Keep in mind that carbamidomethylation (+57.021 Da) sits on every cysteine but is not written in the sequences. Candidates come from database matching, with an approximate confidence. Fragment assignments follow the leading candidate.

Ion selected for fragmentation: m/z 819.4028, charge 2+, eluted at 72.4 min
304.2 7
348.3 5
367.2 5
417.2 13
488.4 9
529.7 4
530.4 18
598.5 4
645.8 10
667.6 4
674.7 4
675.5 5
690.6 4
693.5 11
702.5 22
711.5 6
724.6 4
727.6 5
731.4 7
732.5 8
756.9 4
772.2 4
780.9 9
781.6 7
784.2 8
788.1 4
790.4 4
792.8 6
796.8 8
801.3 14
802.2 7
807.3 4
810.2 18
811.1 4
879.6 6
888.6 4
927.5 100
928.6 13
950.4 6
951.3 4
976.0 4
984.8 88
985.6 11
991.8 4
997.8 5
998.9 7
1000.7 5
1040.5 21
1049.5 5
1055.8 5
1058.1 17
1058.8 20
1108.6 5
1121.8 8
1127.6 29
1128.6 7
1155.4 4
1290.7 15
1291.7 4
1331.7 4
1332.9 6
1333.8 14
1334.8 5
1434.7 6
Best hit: unknown
Measured neutral mass: 1636.791 Da

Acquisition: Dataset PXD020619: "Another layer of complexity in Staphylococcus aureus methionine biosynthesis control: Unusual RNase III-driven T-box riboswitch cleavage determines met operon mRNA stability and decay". Organism: Staphylococcus aureus subsp. aureus str. Newman. Sample conditions: strain: Newman; material: cells; medium: chemically defined medium without methionine; treatment: methionine addition after methionine deprivation; dose: 10 mM methionine; time: 240 min after methionine addition; method: Orbitrap Elite, label-free. Cleavage enzyme: trypsin. Fragmentation type: CID. Fragments were measured at unit resolution, so match them within 0.5 m/z.